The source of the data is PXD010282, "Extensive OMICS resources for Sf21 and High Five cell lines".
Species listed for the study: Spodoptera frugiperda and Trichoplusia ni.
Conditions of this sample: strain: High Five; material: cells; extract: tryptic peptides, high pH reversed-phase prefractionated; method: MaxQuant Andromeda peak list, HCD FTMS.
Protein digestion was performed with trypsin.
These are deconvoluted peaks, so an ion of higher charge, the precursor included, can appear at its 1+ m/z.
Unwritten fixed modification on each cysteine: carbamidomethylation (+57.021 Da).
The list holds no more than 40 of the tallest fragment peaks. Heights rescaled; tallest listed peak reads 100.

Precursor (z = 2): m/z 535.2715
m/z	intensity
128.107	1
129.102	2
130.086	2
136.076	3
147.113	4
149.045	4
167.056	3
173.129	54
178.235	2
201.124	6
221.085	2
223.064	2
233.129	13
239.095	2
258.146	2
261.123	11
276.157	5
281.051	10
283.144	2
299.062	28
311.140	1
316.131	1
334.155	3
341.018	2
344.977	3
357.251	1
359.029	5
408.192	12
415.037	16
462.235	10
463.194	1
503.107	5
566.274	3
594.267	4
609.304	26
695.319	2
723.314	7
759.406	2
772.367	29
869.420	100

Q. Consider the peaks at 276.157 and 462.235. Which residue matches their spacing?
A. The distance between the peaks is 186.078, which fits the residue mass of tryptophan (W), 186.079.

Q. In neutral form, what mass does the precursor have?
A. 1068.528 Da, which is the difference m/z − 1.00728 multiplied by 2.

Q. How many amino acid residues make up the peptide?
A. It contains 8 residues.

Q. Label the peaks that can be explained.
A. y1 +K (147.113), y2 +E (276.157), y3 +W (462.235), y4 +F (609.304), y5 +Y (772.367), y6 +P (869.420), b2 +SI (201.124), y1-18 (129.102), y1-17 (130.086), y2-18 (258.146), a2 (173.129), internal-PY-28 (233.129), internal-PY (261.123), internal-YF-28 (283.144), internal-YF (311.140), internal-WE (316.131), internal-FW (334.155), internal-PYF (408.192), internal-PYFWE (723.314), Y immonium (136.076)

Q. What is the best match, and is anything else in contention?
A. SIPYFWEK
P(correct): 99%